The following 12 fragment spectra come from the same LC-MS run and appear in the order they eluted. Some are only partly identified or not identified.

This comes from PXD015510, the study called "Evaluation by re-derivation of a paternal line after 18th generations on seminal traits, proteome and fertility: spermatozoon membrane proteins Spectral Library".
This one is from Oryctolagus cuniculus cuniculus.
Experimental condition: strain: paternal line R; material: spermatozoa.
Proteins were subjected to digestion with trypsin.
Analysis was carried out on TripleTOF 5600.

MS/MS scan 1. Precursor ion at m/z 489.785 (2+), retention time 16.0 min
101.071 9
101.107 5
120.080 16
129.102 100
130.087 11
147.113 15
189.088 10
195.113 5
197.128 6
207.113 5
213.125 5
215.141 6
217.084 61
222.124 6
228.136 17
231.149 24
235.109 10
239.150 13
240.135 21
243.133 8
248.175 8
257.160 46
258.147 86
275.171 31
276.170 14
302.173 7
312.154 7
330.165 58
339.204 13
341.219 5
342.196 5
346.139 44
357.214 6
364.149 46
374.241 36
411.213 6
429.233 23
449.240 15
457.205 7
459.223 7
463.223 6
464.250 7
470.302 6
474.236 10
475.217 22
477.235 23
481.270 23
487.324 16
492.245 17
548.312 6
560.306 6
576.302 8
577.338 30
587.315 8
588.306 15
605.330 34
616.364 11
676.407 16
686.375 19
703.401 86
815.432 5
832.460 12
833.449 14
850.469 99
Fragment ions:
147.113,y(1) +K
275.171,y(2) +Q
374.241,y(3) +V
487.324,y(4) +I
616.364,y(5) +E
703.401,y(6) +S
850.469,y(7) +F
276.170,b(2) +KF
492.245,b(4) +SE
605.330,b(5) +I
832.460,b(7) +VQ
129.102,y(1)-H2O
130.087,y(1)-NH3
257.160,y(2)-H2O
258.147,y(2)-NH3
357.214,y(3)-NH3
470.302,y(4)-NH3
474.236,b(4)-H2O
475.217,b(4)-NH3
587.315,b(5)-H2O
588.306,b(5)-NH3
815.432,b(7)-NH3
101.107,a(1)
248.175,a(2)
464.250,a(4)
577.338,a(5)
481.270,precursor-NH3++
207.113,internal FS-CO
215.141,internal EI-CO
228.136,internal VQ
235.109,internal FS
243.133,internal EI
312.154,internal SEI-H2O
330.165,internal SEI
341.219,internal IVQ
346.139,internal FSE-H2O
364.149,internal FSE
429.233,internal SEIV
477.235,internal FSEI
101.071,immonium Q
120.080,immonium F
Candidates, best first:
1. KFSEIVQK: 0.99
Monoisotopic mass: 977.5546 Da | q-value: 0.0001

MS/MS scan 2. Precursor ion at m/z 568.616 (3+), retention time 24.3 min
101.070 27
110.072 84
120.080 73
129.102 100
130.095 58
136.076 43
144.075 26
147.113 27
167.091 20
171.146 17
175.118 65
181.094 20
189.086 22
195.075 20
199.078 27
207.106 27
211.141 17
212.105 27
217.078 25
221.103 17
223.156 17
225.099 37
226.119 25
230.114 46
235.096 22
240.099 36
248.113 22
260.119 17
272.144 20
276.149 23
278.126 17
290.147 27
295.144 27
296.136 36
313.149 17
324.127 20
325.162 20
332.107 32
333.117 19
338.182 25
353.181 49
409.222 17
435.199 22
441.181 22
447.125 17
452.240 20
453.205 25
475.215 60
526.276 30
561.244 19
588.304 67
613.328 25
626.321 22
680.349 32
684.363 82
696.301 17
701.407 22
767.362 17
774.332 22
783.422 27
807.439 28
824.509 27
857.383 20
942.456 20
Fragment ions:
175.118,y(1) +R
290.147,y(2) +D
588.304,y(5) +IAN
701.407,y(6) +I
774.332,b(7)
684.363,y(6)-NH3
857.383,b(8)-H2O
324.127,internal HEG
101.070,immonium Q
110.072,immonium H
136.076,immonium Y
Candidates, best first:
1. ISSHEGYTQIIANDR: 0.90
Monoisotopic mass: 1702.8275 Da | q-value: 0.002 | Organism: Oryctolagus cuniculus

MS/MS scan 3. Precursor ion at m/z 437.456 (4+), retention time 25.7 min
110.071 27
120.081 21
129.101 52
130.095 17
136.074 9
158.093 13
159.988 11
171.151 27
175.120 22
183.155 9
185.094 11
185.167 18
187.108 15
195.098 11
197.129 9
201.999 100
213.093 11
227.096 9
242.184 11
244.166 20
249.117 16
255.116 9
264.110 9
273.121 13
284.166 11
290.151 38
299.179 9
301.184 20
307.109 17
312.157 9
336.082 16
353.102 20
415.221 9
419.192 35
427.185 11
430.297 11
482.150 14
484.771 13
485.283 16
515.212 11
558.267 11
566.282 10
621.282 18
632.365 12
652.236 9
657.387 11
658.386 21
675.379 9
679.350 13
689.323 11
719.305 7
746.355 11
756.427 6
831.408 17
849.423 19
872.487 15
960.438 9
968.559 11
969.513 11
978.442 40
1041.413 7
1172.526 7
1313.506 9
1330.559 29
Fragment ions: none made
Candidates, best first: no reliable match

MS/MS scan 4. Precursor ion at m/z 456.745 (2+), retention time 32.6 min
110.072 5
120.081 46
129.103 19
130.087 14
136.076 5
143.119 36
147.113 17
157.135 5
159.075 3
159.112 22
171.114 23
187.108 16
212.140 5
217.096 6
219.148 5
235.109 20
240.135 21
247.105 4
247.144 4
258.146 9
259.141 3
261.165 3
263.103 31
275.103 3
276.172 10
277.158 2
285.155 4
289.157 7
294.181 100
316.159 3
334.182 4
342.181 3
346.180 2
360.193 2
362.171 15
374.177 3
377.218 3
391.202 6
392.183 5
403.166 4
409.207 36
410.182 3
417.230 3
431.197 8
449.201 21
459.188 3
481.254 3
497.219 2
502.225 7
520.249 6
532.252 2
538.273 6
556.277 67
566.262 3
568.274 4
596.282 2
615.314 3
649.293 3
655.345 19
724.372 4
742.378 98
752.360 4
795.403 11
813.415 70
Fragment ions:
147.113,y(1) +K
294.181,y(2) +F
409.207,y(3) +D
556.277,y(4) +F
655.345,y(5) +V
742.378,y(6) +S
813.415,y(7) +A
171.114,b(2) +VA
258.146,b(3) +S
129.103,y(1)-H2O
130.087,y(1)-NH3
276.172,y(2)-H2O
277.158,y(2)-NH3
391.202,y(3)-H2O
392.183,y(3)-NH3
724.372,y(6)-H2O
795.403,y(7)-H2O
240.135,b(3)-H2O
143.119,a(2)
159.075,internal AS
159.112,internal SV-CO
187.108,internal SV
219.148,internal VF-CO
235.109,internal FD-CO
247.144,internal VF
263.103,internal FD
362.171,internal VFD
449.201,internal SVFD
120.081,immonium F
Candidates, best first:
1. VASVFDFK: 0.99
Monoisotopic mass: 911.4753 Da | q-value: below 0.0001 | Organism: Oryctolagus cuniculus

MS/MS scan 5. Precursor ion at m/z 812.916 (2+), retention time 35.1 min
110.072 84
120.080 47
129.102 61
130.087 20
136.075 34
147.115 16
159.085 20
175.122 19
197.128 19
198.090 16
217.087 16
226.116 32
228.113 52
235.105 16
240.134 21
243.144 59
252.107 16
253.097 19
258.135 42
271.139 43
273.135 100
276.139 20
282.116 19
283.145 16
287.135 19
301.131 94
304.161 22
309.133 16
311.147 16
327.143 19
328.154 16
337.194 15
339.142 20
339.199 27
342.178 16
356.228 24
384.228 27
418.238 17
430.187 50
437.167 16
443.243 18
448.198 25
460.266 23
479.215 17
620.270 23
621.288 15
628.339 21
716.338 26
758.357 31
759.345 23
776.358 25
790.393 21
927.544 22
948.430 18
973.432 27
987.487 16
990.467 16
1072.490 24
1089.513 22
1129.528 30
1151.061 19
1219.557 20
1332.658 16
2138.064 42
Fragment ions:
147.115,y(1) +K
790.393,y(6)
271.139,b(4)
384.228,b(5) +L
129.102,y(1)-H2O
130.087,y(1)-NH3
243.144,a(4)
356.228,a(5)
110.072,immonium H
Candidates, best first:
1. GGGVLIGGHSWAWAEK: 0.90
Monoisotopic mass: 1623.8158 Da | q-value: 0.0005

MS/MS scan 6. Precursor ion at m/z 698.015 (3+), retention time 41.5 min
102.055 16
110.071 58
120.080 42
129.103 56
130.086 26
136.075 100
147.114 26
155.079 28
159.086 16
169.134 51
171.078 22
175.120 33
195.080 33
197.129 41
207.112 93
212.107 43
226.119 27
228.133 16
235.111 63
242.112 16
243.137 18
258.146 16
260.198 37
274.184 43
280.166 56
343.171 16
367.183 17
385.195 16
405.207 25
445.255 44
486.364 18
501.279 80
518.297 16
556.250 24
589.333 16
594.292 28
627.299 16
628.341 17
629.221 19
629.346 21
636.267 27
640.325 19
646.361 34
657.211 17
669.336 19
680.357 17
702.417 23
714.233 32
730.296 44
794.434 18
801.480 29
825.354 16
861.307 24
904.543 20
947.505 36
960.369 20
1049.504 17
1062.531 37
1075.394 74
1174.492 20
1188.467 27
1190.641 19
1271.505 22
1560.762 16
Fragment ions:
147.114,y(1) +K
260.198,y(2) +I
486.364,y(4) +LI
904.543,y(8)
1560.762,y(14)
235.111,b(2) +AY
1188.467,b(11)
129.103,y(1)-H2O
130.086,y(1)-NH3
207.112,a(2)
110.071,immonium H
120.080,immonium F
136.075,immonium Y
Candidates, best first:
1. AYTPVSSDDDHGFVDLIIK: 0.90
Monoisotopic mass: 2091.0161 Da | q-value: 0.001 | Organism: Oryctolagus cuniculus

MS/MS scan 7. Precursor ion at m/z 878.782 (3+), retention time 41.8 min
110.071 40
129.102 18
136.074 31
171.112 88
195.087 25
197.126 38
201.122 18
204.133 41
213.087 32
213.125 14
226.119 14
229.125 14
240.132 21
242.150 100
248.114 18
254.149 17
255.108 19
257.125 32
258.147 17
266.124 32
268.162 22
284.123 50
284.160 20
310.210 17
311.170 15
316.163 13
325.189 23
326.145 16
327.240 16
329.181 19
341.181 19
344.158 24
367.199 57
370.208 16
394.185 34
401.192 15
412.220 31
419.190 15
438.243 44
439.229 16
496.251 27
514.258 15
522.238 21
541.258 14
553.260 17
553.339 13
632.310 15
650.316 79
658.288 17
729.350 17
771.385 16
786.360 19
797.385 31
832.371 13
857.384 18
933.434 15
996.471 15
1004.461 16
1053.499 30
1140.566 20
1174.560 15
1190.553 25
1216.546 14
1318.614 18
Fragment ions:
204.133,y(2) +GK
367.199,y(3) +Y
438.243,y(4) +A
553.260,y(5) +D
650.316,y(6) +P
797.385,y(7) +F
996.471,y(9) +AQ
1053.499,y(10) +G
1190.553,y(11) +H
1318.614,y(13) +GA
1140.566,y(24)++
171.112,b(2) +LG
242.150,b(3) +A
129.102,y(1)-H2O
632.310,y(6)-H2O
195.087,internal HG
201.122,internal LS
213.087,internal PD
257.125,internal GAQ
266.124,internal GAH
284.123,internal PDA
329.181,internal GALS
394.185,internal HGAQ
110.071,immonium H
136.074,immonium Y
Candidates, best first:
1. LGALSGAGALGLATYGAHGAQFPDAYGK: 0.90
Monoisotopic mass: 2633.3238 Da | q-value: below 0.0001 | Organism: Oryctolagus cuniculus

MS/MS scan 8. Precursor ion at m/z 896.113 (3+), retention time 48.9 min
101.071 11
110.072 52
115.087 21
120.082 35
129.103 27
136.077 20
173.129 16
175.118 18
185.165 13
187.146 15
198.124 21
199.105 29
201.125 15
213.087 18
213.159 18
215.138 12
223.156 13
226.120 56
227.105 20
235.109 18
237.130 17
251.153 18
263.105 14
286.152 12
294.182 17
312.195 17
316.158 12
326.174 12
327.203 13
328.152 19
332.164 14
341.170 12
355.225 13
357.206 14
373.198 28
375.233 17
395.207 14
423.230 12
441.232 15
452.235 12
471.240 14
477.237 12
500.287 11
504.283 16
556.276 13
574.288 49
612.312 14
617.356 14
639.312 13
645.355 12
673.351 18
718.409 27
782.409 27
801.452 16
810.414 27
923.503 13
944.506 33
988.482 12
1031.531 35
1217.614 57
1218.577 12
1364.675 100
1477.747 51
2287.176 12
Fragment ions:
175.118,y(1) +R
375.233,y(3) +SI
504.283,y(4) +E
617.356,y(5) +I
718.409,y(6) +T
944.506,y(8) +PE
1031.531,y(9) +S
1217.614,y(11) +GE
1364.675,y(12) +F
1477.747,y(13) +L
988.482,y(17)++
2287.176,y(20) +PTL
328.152,internal PET
441.232,internal PETI
477.237,internal TLFD
574.288,internal PTLFD
673.351,internal PTLFDV
101.071,immonium Q
110.072,immonium H
120.082,immonium F
Candidates, best first:
1. SSPQPTLFDVHLFGESPETIESIR: 0.99
Monoisotopic mass: 2685.3286 Da | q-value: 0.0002 | Organism: Oryctolagus cuniculus

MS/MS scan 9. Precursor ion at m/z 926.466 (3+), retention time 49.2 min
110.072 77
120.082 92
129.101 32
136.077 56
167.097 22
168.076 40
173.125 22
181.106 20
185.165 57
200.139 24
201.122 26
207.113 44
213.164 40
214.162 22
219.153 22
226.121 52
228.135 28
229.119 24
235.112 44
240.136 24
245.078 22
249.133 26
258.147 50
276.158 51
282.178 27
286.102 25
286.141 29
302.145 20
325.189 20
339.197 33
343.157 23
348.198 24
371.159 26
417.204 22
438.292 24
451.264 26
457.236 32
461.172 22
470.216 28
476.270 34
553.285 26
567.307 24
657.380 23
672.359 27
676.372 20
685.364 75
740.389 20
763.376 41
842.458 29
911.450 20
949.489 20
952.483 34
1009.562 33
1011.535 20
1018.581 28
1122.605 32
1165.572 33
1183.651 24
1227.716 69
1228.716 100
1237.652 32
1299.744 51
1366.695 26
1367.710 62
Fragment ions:
276.158,y(2) +EK
476.270,y(4) +TV
763.376,y(7) +SAE
949.489,y(9) +SV
1165.572,y(11) +SE
235.112,b(2) +AY
348.198,b(3) +L
685.364,b(6) +SLH
1009.562,b(9) +PQV
1237.652,b(11) +LD
1366.695,b(12) +E
258.147,y(2)-H2O
207.113,a(2)
657.380,a(6)
325.189,internal PQV
110.072,immonium H
120.082,immonium F
136.077,immonium Y
Candidates, best first:
1. AYLSLHPQVLDEFVSESVSAETVEK: 0.90
Monoisotopic mass: 2776.3807 Da | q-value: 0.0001 | Organism: Oryctolagus cuniculus

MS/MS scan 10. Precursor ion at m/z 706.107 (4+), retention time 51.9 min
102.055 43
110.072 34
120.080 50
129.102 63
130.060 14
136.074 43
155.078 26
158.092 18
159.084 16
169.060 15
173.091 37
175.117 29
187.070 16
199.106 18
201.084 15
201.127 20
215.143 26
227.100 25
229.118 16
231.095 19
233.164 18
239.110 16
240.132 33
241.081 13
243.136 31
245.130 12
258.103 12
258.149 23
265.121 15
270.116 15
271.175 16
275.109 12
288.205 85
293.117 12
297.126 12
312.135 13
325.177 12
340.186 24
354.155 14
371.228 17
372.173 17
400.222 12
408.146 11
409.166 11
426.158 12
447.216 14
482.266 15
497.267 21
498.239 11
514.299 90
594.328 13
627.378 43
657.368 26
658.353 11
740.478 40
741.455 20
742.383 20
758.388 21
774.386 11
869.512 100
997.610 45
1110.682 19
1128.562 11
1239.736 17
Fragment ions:
175.117,y(1) +R
288.205,y(2) +I
514.299,y(4) +PE
627.378,y(5) +L
740.478,y(6) +L
869.512,y(7) +E
997.610,y(8) +K
1110.682,y(9) +L
1239.736,y(10) +E
201.084,b(2) +EA
158.092,y(1)-NH3
271.175,y(2)-NH3
400.222,y(3)-NH3
497.267,y(4)-NH3
102.055,a(1)
173.091,a(2)
169.060,internal EG-H2O
187.070,internal EG
243.136,internal EI
340.186,internal LPE
371.228,internal KEI
136.074,immonium Y
Candidates, best first:
1. EAEGSSTEYEKEIEELKELLPEIR: 0.90
Monoisotopic mass: 2820.3917 Da | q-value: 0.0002 | Organism: Oryctolagus cuniculus

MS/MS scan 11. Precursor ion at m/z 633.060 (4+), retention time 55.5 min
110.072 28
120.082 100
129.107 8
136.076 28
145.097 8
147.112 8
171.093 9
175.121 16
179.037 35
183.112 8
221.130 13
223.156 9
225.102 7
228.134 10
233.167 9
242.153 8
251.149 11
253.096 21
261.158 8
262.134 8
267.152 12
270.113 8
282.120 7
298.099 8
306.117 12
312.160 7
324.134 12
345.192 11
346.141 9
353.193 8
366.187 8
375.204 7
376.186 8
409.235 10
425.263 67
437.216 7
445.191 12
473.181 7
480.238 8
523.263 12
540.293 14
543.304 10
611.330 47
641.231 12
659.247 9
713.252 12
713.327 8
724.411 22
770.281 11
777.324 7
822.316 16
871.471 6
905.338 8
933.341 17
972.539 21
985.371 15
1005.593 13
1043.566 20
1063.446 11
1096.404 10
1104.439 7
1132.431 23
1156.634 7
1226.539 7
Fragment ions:
175.121,y(1) +R
425.263,y(3) +HI
540.293,y(4) +D
611.330,y(5) +A
724.411,y(6) +I
871.471,y(7) +F
972.539,y(8) +T
1043.566,y(9) +A
1156.634,y(10) +I
242.153,b(2) +LQ
1063.446,b(9)
523.263,y(4)-NH3
262.134,y(4)-NH3++
223.156,internal HI-CO
233.167,internal FI-CO
251.149,internal HI
253.096,internal DH
261.158,internal FI
324.134,internal ADH
437.216,internal IADH
473.181,internal GYDH
110.072,immonium H
120.082,immonium F
136.076,immonium Y
Candidates, best first:
1. LQEGYDHGYYFIATFIADHIR: 0.99
Monoisotopic mass: 2528.2125 Da | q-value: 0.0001

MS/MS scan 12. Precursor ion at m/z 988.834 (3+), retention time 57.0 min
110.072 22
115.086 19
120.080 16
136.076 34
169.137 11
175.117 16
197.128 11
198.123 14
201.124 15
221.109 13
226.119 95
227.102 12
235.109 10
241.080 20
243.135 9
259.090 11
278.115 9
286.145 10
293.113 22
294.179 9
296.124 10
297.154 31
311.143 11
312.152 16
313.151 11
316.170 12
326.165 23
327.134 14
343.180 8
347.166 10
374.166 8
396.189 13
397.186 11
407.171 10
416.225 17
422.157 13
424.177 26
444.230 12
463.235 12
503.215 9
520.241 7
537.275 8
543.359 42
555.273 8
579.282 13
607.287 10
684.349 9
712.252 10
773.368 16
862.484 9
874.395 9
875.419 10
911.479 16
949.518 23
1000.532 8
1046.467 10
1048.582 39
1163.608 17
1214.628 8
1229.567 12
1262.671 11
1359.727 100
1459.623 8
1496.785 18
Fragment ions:
175.117,y(1) +R
543.359,y(5)
862.484,y(8) +FGD
949.518,y(9) +S
1048.582,y(10) +V
1163.608,y(11) +D
1262.671,y(12) +V
1359.727,y(13) +P
1496.785,y(14) +H
911.479,y(17)++ +PVE
1214.628,y(22)++
296.124,b(3) +[-17.0265]-QSP
424.177,b(4) +Q
537.275,b(5) +L
278.115,b(3)-H2O
520.241,b(5)-NH3
396.189,a(4)
197.128,internal PV
198.123,internal PQ-CO
226.119,internal PQ
235.109,internal SF
297.154,internal PQA
313.151,internal SPQ
607.287,internal PQAFY
110.072,immonium H
120.080,immonium F
136.076,immonium Y
Candidates, best first:
1. [-17.0265]-QSPQLPQAFYPVEHPVDVSFGDILAAR: 0.99
Monoisotopic mass: 2963.4818 Da | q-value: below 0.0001 | Organism: Oryctolagus cuniculus